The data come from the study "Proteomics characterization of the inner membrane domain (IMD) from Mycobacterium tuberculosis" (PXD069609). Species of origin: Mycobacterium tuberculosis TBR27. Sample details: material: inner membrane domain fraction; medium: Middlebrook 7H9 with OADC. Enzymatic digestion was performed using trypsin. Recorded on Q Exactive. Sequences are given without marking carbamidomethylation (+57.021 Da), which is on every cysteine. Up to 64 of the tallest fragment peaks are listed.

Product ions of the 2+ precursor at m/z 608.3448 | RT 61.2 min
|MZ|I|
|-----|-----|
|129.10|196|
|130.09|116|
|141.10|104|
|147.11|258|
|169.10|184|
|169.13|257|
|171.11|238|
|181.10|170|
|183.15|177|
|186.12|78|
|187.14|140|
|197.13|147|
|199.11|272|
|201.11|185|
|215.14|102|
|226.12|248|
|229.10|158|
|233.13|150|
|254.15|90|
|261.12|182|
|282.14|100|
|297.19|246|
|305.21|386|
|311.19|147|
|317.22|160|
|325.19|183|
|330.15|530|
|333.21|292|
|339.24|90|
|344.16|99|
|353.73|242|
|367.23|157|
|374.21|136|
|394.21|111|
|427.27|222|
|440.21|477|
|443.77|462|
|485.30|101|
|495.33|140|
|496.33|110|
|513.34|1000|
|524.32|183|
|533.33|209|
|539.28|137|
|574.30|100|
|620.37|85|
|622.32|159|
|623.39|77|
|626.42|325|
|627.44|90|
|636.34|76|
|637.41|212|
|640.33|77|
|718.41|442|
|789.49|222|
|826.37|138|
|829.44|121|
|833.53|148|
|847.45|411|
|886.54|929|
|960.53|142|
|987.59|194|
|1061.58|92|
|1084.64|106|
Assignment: MPTPYLPVGLK
Certainty: confident, 99%
Precursor mass error: +1.4 ppm
Intensity explained: 40%
Labelled peaks:
y5	513.34
y8	886.54
b3	330.15
y8++	443.77
y6	626.42
y1	147.11
y7	789.49
y1-H2O	129.10
y9	987.59
a2	201.11
y3	317.22
b2	229.10
int(LPVG)	367.23
int(PYL)	374.21
y1-NH3	130.09
y10	1084.64
y9-H2O++	485.30
int(PVG)	254.15
y6 M+1	627.44
Probable co-eluting peptide: IGKQPIPVPAGVDVTIEGQSISVK, 4+, precursor 608.85. Ions: b2 171.11, y3 333.21, b4 427.27, b5 524.32, y5 533.33, b6 637.41, y7 718.41, b8 833.53, y8 847.45, y9 960.53, y10 1061.58